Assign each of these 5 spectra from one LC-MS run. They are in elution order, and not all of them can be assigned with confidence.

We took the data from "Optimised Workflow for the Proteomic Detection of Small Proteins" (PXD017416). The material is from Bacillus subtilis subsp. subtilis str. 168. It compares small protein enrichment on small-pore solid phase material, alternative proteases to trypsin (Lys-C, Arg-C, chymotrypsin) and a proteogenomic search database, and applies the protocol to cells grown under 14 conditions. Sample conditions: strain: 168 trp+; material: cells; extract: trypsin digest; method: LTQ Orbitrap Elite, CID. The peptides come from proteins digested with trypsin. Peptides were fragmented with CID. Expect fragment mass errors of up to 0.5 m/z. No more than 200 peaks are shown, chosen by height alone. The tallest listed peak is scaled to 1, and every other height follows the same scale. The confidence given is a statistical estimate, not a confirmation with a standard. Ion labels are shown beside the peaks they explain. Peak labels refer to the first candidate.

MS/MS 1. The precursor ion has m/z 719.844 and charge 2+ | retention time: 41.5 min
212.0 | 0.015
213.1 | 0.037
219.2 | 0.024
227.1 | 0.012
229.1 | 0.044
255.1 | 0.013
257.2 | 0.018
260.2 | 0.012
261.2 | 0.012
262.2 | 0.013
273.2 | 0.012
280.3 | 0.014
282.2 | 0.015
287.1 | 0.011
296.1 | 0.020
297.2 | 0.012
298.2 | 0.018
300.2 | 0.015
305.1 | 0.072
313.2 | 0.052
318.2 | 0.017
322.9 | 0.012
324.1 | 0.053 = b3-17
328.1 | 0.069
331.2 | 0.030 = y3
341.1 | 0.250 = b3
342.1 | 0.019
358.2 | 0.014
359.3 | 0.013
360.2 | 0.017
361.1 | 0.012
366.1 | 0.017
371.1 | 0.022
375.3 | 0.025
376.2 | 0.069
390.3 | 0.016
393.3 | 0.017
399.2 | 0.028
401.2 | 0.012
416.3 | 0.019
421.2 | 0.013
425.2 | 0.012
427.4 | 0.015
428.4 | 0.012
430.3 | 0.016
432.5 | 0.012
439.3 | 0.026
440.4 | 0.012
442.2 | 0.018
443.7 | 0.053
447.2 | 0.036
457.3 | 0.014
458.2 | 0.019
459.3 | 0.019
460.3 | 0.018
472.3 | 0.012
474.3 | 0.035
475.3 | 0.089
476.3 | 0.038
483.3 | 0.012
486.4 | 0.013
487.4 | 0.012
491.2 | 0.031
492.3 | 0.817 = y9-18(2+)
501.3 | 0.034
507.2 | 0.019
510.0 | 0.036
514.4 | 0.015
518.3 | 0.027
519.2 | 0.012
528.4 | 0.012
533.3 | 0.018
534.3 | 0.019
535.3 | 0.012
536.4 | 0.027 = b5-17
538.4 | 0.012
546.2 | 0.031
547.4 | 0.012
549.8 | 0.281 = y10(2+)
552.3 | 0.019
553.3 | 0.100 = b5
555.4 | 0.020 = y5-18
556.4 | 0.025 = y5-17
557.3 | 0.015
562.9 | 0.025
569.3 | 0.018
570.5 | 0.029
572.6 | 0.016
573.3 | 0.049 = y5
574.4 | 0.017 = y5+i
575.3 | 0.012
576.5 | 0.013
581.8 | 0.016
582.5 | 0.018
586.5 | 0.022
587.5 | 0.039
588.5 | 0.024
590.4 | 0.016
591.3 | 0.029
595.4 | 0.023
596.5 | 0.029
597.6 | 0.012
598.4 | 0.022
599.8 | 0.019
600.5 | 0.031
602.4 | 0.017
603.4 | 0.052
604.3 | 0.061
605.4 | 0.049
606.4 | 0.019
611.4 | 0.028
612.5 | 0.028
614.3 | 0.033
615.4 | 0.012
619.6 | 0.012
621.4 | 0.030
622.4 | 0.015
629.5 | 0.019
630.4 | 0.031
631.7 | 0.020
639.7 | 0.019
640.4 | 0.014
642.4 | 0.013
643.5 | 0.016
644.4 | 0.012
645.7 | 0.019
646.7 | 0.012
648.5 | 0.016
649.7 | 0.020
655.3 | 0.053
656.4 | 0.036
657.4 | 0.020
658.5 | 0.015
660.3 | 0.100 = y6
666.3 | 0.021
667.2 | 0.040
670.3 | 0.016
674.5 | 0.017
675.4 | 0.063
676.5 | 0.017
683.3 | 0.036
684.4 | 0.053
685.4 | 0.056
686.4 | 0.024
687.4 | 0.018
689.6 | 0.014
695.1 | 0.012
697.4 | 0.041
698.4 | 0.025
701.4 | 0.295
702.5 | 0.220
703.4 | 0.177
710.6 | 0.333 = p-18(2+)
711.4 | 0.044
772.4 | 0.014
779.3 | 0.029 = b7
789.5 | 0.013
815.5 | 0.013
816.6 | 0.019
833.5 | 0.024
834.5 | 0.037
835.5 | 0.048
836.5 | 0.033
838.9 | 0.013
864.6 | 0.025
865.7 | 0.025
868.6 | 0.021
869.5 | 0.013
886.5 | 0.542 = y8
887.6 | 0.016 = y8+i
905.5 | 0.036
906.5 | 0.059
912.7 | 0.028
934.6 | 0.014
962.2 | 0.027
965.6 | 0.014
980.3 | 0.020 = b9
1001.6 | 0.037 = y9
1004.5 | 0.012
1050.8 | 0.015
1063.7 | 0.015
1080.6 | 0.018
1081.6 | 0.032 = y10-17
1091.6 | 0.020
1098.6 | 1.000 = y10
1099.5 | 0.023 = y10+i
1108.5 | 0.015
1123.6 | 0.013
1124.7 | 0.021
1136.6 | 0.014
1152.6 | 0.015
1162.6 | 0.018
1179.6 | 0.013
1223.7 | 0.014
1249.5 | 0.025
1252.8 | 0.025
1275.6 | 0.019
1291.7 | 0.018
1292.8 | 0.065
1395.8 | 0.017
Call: (+26.02)-QGEPDPESNQALK
Estimated confidence: strong, 85%
Calculated monoisotopic mass: 1437.6736 Da
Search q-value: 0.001
From protein: Probable transcriptional regulatory protein YeeI (yeeI, O31509)

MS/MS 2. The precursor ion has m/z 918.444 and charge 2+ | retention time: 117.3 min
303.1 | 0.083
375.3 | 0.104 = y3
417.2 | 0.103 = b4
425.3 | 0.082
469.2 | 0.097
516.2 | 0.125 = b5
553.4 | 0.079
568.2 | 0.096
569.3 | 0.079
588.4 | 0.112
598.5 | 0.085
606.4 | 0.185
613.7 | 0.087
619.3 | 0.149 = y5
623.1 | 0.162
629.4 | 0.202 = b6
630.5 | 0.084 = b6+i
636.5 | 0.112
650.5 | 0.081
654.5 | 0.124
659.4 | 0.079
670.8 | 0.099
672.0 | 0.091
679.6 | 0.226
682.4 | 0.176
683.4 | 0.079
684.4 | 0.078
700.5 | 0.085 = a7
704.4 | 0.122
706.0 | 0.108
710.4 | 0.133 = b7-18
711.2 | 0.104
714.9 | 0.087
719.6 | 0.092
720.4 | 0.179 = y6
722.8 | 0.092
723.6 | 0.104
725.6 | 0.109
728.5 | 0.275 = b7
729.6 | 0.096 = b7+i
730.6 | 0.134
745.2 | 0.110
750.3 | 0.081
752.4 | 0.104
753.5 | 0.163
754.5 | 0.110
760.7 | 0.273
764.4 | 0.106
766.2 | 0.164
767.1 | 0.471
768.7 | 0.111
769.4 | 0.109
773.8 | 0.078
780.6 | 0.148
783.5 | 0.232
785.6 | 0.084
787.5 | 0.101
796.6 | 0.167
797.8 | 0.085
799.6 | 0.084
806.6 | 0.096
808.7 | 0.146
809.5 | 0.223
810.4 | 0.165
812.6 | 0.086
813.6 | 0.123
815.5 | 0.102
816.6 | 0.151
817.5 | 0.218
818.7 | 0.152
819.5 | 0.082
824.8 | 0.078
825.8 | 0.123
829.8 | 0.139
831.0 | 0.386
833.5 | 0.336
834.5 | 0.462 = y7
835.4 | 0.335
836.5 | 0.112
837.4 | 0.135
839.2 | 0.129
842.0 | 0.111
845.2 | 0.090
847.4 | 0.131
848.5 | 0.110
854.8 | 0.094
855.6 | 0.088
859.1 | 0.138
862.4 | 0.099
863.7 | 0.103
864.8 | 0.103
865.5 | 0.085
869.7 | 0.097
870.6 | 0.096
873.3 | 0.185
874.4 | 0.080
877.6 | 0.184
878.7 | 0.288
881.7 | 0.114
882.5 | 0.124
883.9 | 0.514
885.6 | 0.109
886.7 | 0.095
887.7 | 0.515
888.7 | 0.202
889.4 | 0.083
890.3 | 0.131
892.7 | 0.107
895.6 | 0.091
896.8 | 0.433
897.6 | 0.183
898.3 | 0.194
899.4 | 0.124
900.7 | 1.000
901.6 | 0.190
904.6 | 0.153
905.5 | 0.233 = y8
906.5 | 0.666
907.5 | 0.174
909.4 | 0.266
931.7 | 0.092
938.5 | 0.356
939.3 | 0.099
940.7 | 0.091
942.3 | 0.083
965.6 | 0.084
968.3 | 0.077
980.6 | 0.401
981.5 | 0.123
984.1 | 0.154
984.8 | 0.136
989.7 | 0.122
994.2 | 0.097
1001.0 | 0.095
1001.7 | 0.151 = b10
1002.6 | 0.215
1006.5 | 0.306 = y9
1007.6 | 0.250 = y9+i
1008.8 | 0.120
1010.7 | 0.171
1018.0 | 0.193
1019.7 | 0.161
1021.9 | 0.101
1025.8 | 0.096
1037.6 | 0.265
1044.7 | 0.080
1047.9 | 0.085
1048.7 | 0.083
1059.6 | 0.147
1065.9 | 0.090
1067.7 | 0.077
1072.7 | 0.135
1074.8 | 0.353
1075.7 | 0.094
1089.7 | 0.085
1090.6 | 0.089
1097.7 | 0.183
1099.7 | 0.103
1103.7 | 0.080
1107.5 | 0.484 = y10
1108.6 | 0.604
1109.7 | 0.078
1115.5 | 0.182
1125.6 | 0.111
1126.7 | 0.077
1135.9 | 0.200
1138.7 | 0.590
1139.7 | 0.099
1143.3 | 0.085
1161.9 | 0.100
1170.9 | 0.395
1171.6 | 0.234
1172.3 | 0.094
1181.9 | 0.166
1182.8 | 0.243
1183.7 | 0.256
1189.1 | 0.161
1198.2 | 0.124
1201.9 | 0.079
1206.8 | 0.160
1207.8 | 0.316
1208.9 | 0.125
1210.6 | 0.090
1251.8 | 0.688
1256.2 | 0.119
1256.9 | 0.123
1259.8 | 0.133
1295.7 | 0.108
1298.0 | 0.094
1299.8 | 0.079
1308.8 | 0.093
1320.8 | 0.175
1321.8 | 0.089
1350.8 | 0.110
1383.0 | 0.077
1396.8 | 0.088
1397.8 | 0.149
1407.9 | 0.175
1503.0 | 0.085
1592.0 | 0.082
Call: GMDIVIVTTANTDEEAR at M+1
Estimated confidence: strong, 85%
Calculated monoisotopic mass: 1833.8778 Da
From protein: Large ribosomal subunit protein uL5 (rplE, P12877)

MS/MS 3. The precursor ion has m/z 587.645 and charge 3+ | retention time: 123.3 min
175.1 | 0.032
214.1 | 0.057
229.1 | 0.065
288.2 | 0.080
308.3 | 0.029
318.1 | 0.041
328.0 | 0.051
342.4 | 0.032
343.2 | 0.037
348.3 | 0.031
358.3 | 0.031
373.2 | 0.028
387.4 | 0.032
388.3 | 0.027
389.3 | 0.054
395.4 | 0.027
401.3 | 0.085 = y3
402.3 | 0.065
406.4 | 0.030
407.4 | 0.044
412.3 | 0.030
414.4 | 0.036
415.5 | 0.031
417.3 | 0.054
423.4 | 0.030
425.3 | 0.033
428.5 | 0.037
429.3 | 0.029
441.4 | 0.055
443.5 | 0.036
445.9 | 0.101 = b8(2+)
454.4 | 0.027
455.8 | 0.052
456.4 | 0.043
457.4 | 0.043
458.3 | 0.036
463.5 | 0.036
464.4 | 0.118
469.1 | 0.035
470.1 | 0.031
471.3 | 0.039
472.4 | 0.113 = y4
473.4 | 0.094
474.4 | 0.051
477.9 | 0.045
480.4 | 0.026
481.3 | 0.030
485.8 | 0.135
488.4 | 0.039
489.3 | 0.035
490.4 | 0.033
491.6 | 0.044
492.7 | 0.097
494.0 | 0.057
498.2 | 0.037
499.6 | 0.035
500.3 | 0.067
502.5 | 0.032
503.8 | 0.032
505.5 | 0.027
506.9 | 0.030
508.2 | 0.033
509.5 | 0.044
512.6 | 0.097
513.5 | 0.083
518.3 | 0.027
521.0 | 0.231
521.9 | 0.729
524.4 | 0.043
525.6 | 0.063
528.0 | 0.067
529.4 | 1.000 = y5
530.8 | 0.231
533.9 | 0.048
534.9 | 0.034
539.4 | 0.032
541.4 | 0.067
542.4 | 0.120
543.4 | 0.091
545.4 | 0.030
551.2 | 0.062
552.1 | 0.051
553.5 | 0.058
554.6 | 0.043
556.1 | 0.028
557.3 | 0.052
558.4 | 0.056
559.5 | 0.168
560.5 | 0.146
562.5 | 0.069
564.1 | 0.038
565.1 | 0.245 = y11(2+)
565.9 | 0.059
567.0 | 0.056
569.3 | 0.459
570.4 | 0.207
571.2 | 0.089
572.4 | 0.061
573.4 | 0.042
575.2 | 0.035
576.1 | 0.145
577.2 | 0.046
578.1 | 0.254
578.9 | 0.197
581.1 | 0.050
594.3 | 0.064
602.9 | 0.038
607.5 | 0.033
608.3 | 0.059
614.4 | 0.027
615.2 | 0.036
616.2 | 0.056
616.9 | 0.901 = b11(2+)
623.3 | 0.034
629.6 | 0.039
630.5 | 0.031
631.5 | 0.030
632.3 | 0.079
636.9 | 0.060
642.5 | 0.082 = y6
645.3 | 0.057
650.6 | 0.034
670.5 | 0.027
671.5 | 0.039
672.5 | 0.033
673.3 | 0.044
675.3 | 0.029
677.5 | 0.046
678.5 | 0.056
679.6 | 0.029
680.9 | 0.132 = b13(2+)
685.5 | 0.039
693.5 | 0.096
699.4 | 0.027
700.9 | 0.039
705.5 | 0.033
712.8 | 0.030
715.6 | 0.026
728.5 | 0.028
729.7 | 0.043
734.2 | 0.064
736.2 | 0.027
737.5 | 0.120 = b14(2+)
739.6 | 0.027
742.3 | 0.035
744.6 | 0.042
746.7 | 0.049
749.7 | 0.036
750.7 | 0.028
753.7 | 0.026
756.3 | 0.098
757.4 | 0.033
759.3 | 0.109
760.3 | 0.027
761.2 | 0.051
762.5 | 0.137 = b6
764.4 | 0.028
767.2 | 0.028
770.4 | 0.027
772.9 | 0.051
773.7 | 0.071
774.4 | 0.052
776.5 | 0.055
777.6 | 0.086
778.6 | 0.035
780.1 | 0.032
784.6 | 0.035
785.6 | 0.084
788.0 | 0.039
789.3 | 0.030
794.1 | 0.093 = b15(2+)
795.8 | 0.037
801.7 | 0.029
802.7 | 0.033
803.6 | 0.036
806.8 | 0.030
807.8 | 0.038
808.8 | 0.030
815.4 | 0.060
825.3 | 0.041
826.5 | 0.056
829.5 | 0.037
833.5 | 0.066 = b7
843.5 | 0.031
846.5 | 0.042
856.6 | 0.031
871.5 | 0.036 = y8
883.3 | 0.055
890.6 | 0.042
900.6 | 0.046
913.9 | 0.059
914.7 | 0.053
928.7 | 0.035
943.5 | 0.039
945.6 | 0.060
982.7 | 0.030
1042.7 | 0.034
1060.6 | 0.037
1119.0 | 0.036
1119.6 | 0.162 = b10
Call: (+57.02)-LLDYAEAGDNIGALLR
Estimated confidence: weak, 45%
Alternatives: LLDYAE(+57.02)AGDNIGALLR - very weak, 25%; LLD(+57.02)YAEAGDNIGALLR - very weak, 5%

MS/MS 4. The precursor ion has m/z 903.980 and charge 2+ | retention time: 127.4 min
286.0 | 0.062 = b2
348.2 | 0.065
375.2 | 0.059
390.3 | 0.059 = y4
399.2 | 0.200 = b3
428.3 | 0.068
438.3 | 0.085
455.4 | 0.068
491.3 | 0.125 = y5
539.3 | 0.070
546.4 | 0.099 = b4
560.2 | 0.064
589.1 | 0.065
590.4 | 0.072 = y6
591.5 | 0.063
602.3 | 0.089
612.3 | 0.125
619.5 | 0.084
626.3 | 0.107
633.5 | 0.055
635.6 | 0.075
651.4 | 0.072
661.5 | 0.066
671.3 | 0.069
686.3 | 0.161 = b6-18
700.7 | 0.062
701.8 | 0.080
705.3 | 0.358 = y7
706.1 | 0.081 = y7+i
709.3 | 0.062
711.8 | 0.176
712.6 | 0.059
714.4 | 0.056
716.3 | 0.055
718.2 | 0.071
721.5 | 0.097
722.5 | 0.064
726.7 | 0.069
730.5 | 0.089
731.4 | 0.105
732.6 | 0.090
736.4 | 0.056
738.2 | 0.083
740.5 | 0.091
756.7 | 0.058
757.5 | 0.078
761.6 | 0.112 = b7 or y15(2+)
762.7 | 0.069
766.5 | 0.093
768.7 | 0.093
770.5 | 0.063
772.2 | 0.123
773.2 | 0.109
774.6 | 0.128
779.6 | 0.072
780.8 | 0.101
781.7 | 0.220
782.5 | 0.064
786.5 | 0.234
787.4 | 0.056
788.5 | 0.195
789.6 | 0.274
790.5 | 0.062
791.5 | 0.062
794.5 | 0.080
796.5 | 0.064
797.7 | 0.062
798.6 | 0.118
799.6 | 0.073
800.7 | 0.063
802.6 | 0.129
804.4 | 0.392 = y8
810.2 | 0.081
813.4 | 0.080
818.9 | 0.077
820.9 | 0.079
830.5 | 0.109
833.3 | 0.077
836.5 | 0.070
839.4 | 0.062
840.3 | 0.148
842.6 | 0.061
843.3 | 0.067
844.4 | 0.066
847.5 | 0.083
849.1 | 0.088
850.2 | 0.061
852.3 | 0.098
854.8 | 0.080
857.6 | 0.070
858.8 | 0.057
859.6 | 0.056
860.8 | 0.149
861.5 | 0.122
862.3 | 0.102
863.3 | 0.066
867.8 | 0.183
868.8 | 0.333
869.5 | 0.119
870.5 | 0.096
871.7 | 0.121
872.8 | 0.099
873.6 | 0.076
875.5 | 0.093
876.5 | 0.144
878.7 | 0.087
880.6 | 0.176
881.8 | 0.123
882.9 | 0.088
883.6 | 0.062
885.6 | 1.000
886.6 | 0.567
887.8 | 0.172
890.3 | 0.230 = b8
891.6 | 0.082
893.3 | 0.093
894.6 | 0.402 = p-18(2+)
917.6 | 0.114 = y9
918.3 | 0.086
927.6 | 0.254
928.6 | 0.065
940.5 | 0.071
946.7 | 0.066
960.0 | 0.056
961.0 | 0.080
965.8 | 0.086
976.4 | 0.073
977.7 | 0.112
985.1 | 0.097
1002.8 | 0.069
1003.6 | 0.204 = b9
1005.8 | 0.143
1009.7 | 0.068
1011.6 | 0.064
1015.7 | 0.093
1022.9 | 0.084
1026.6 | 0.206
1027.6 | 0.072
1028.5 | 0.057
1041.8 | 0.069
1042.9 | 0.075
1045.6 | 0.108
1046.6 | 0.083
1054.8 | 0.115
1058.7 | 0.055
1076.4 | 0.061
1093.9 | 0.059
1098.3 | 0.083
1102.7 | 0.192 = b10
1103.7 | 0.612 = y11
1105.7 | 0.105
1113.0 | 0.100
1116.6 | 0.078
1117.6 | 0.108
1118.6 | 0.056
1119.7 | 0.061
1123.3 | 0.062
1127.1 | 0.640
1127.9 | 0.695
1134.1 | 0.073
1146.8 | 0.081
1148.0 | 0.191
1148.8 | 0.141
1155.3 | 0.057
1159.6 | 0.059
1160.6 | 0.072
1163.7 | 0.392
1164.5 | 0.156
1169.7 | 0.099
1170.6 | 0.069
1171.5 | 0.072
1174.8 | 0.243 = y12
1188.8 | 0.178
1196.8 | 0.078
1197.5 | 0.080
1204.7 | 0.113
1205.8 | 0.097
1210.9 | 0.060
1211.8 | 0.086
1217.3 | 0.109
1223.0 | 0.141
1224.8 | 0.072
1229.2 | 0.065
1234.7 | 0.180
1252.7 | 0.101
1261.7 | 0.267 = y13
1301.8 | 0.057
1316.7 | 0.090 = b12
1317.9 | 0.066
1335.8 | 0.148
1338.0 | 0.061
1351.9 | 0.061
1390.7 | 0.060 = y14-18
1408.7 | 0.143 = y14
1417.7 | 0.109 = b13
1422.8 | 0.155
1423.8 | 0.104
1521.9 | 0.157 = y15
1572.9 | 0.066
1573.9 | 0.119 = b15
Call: (+57.02)-VEIFSAGEIVDVTGVSK
Estimated confidence: moderate, 70%

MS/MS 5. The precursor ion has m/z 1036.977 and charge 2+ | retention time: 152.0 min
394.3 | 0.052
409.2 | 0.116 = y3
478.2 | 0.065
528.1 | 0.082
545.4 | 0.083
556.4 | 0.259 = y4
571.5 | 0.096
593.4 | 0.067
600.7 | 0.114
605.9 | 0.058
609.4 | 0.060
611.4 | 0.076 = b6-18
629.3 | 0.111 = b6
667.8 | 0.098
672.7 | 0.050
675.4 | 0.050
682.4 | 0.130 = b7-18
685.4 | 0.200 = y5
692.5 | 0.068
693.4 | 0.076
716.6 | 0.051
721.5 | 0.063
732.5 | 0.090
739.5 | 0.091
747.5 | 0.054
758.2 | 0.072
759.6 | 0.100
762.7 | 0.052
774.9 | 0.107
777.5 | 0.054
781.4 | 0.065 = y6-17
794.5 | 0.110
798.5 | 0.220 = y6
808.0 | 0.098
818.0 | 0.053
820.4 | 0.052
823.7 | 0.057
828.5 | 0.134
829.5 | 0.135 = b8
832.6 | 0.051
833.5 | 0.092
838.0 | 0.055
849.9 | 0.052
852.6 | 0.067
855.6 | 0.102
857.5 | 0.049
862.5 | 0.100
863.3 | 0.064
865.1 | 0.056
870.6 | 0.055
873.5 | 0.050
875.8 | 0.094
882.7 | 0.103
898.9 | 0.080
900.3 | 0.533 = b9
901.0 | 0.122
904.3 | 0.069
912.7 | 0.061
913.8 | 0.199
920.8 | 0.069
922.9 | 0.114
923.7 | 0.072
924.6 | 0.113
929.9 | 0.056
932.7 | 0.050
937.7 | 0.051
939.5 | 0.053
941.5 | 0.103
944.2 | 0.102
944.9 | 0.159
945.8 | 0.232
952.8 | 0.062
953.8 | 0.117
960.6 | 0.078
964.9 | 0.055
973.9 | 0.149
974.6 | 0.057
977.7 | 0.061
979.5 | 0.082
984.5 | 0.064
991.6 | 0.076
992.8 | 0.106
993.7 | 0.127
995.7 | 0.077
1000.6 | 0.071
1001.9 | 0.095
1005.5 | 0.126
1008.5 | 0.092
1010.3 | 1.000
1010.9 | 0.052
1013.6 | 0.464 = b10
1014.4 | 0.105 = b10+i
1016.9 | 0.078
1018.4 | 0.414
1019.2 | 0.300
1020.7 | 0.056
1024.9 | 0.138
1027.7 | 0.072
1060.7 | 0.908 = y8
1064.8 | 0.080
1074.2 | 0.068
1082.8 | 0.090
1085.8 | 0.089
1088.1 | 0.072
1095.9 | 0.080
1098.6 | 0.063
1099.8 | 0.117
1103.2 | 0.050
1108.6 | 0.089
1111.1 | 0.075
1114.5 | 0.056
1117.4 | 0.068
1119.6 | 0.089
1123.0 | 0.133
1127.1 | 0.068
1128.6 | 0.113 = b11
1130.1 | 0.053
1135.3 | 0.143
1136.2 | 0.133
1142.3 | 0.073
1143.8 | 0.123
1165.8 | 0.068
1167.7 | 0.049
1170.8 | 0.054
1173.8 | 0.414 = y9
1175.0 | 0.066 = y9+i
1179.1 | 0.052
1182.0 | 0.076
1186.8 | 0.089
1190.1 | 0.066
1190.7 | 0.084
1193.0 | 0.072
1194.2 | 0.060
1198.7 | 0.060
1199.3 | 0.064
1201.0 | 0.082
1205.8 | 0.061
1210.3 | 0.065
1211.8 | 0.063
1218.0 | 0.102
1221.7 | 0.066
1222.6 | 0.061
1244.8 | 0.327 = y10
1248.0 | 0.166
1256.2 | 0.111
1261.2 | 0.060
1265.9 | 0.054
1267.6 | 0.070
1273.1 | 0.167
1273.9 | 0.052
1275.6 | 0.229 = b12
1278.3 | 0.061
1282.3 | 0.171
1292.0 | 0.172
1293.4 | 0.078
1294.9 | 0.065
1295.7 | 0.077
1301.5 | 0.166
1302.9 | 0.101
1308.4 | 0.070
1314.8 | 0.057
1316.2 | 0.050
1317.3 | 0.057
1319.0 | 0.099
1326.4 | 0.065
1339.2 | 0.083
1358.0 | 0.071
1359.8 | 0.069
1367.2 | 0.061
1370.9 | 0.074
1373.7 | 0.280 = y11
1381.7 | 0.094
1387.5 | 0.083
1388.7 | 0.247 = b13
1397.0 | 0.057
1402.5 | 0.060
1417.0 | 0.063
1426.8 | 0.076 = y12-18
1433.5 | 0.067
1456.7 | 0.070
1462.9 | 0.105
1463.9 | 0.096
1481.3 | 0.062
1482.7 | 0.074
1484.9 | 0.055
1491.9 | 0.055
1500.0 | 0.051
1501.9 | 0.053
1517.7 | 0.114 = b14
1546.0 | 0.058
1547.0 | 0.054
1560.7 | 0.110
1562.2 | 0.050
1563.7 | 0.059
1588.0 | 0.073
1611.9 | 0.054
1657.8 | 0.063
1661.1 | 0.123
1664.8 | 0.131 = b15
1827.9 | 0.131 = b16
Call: (+26.02)-EADADTAEAIDFLEFYAR
Estimated confidence: strong, 90%
Calculated monoisotopic mass: 2071.9375 Da
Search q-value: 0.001
From protein: 1-pyrroline-5-carboxylate dehydrogenase (rocA, P39634)